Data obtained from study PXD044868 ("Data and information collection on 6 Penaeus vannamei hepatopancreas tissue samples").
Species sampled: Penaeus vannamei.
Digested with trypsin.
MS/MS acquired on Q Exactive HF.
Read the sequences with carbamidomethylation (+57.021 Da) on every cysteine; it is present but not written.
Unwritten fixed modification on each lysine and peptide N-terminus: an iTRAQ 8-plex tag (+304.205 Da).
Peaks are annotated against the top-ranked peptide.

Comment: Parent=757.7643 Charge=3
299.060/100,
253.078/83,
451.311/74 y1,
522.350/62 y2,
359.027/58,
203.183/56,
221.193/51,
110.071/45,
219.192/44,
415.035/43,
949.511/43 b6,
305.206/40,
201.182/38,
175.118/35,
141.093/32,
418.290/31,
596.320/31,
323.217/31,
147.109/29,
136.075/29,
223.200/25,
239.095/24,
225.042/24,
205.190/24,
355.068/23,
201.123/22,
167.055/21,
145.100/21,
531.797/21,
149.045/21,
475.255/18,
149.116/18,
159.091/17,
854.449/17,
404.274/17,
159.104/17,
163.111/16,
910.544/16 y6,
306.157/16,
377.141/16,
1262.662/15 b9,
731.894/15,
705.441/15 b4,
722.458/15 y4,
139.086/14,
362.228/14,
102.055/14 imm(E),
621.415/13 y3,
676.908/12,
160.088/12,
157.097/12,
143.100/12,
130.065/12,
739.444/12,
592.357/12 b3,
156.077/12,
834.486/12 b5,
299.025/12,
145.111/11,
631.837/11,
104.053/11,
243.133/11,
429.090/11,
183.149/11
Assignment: TSVLEDIEAVTSTVAK (prob. 99%)
Calculated monoisotopic mass: 2270.2831 Da; Precursor mass error: -5.3 ppm; Matched intensity: 18%; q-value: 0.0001; Observed mass: 2270.271 Da; Specificity: one end was not made by the enzyme; Residues the ladder does not order: T1-V3, I7-A9, T11-S12